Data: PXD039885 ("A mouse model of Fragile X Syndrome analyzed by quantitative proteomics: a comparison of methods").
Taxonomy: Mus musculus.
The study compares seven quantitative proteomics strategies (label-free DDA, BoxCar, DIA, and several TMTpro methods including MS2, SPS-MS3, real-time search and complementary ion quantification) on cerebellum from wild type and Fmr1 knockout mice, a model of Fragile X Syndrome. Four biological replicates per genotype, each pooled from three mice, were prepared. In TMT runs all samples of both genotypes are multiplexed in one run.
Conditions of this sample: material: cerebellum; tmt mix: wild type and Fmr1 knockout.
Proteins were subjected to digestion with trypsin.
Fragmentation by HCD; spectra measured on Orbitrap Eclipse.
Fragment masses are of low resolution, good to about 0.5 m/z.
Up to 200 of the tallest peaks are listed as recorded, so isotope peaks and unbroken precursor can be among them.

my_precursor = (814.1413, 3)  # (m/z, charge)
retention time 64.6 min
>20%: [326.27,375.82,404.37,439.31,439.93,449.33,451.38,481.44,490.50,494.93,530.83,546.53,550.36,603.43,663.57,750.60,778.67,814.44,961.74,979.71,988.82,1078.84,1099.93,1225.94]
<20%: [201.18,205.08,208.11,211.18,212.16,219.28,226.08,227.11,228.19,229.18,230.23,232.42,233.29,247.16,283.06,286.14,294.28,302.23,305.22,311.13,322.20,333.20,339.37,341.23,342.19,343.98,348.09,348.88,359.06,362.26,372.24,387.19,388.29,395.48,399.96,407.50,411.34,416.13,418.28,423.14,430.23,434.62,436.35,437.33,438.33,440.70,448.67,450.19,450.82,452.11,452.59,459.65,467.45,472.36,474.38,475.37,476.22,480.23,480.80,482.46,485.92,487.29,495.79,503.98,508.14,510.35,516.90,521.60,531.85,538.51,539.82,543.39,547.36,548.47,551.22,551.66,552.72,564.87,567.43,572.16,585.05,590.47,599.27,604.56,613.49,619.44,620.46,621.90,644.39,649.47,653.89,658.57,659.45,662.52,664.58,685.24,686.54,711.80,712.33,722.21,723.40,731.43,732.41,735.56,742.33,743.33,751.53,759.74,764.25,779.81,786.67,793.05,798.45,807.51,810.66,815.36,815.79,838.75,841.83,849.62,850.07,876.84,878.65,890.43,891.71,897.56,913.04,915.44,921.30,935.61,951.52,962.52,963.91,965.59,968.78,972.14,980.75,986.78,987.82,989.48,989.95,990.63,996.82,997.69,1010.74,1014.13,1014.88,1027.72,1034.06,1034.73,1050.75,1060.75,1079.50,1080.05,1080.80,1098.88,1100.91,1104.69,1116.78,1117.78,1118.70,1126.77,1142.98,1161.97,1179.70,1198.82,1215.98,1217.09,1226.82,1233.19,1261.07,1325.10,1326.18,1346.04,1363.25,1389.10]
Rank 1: [TMTpro]-GLAGM[Oxidation]GATVFVQPLDLVK[TMTpro]
How sure: 0.99
PTMs: a TMTpro tag on the N-terminus, oxidation on M5 and a TMTpro tag on K18 | Calculated monoisotopic mass: 2439.4056 Da | Precursor error: -1.5 ppm | Share of listed intensity explained: 52% | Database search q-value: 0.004 | Protein's organism: Mus musculus | Specificity: one end was not made by the enzyme
Peak labels: 404.37 b6(2+); 439.93 b7(2+); 451.38 y1; 475.37 b2; 476.22 b2 isotope; 490.50 b8(2+); 494.93 y6(2+); 530.83 b9-H2O(2+); 539.82 b9(2+); 546.53 b3; 547.36 b3 isotope; 550.36 y2; 551.22 y2 isotope; 603.43 b4; 604.56 b4 isotope; 663.57 y3; 664.58 y3 isotope; 750.60 b5; 751.53 b5 isotope; 778.67 y4; 779.81 y4 isotope; 807.51 b6; 878.65 b7; 891.71 y5; 961.74 b8-H2O; 979.71 b8; 980.75 b8 isotope; 988.82 y6; 1078.84 b9; 1099.93 y7-NH3; 1100.91 y7-NH3 isotope; 1116.78 y7; 1215.98 y8; 1217.09 y8 isotope; 1225.94 b10; 1226.82 b10 isotope; 1325.10 b11; 1326.18 b11 isotope